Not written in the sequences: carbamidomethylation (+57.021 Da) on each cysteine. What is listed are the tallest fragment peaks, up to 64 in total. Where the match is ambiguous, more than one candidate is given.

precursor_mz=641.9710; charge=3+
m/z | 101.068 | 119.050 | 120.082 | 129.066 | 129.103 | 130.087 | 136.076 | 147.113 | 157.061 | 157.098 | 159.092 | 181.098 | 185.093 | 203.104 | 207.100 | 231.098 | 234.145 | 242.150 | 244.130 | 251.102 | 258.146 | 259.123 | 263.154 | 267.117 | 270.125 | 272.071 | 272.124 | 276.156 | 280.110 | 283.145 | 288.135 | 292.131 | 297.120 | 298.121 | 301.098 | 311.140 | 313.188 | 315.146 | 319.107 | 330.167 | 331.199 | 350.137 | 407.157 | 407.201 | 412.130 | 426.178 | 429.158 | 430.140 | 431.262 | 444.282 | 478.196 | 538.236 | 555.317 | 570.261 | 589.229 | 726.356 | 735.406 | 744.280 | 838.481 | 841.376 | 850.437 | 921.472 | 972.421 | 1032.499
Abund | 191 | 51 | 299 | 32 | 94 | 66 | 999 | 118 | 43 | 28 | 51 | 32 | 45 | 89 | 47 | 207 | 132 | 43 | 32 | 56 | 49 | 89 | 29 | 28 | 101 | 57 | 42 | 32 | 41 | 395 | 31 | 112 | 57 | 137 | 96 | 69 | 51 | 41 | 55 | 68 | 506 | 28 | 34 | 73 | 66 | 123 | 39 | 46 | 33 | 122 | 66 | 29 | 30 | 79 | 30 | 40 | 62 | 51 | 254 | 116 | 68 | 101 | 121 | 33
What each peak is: imm(Y) = 136.076, y3 = 331.199, b2-H2O = 298.121, y2 = 234.145, b3-H2O = 426.178, y4 = 444.282, y1 = 147.113, int(YQ) = 292.131, y8 = 921.472, int(CGT-H2O) = 301.098, y1-H2O = 129.103, y7 = 850.437, y1-NH3 = 130.087, int(QADY) = 478.196, y6 = 735.406, int(CGT) = 319.107, imm(W) = 159.092, b6-H2O = 744.280, y3-H2O = 313.188, int(PS) = 185.093, int(IQ) = 242.150, int(WQ) = 315.146, int(DYQ) = 407.157, y9-NH3 = 1032.499, a2 = 288.135, y5-NH3 = 555.317, y3-H2O^2+ = 157.098, int(ADY) = 350.137
Proposed peptide: EWQCGTIQADYQLPSK
Confidence: high
Modified residues: only the fixed ones; Formula: C84H126N22O28S; Calculated mass: 1922.8833 Da; Error: +4.1 ppm; Share of listed intensity explained: 52%; Backbone bonds with an ion: 7 of 15; Protein match: Threonine--tRNA ligase (thrS, A0AA87NLQ4); Precursor neutral mass: 1922.891 Da; Residues the ladder does not order: E1-Q8, Y11-Q12

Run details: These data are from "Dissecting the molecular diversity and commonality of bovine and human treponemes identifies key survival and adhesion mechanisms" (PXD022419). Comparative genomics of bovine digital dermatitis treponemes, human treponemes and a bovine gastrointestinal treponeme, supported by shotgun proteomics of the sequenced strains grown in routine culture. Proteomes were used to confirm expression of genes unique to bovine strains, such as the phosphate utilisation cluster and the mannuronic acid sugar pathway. Conditions of this sample: material: cell pellet. Digest: trypsin. The instrument was Q Exactive.